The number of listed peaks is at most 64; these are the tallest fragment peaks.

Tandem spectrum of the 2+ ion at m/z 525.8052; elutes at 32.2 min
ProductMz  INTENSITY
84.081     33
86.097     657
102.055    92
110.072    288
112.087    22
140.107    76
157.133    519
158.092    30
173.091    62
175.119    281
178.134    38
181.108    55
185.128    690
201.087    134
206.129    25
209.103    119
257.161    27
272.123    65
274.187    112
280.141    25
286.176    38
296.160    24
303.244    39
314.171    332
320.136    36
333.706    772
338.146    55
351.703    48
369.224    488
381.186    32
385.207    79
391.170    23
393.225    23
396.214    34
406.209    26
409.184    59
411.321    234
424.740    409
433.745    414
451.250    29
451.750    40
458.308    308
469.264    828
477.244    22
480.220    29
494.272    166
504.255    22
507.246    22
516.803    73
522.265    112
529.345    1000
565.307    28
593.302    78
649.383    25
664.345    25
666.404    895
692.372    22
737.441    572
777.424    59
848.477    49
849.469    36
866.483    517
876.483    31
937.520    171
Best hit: LAEAHAK(+56.03)VR - fairly confident, 90%
Modifications: propionylation on K7
Chemical formula: C46H79N15O13
Share of listed intensity explained: 93%
Stretches of unproven order: none
Assignments: y1 (175.119); y2 (274.187); y3 (458.308); y4 (529.345); y5 (666.404); y5²⁺ (333.706); y6 (737.441); y6²⁺ (369.224); y7 (866.483); y7²⁺ (433.745); y8 (937.520); y8²⁺ (469.264); b2 (185.128); b3 (314.171); b4 (385.207); b5 (522.265); b6 (593.302); b7 (777.424); y1-NH3 (158.092); y2-NH3 (257.161); y5-NH3 (649.383); y7-H2O (848.477); y7-H2O²⁺ (424.740); b3-H2O (296.160); b5-H2O (504.255); a2 (157.133); a3 (286.176); a5 (494.272); a6 (565.307); p-H2O²⁺ (516.803); internal AE-CO (173.091); internal AH-CO (181.108); internal AE (201.087); internal AH (209.103); internal AEA (272.123); internal AHA (280.141); internal EAH-H2O (320.136); internal EAH (338.146); internal HAK(+56.03) (393.225); internal AEAH (409.184); imm(L/I) (86.097); imm(E) (102.055); imm(H) (110.072); imm(R-NH3) (112.087)

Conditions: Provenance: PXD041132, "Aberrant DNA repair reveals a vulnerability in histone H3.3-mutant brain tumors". Material from Homo sapiens was analysed. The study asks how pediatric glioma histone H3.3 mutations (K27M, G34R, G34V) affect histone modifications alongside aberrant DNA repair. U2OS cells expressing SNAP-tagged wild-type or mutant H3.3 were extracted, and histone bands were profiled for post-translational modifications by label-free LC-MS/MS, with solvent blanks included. Total extracts run on SDS-PAGE; histone and SNAP-H3.3 bands excised, propionylated, trypsin digested, C8 StageTip cleaned; C18 nanoLC 50-min gradient, Q Exactive HF DDA top10. Sample conditions: strain: U2OS; material: cells (histone gel bands from total extract). Protease for the digest: trypsin. The instrument in this experiment was Q Exactive HF; ions were fragmented by HCD.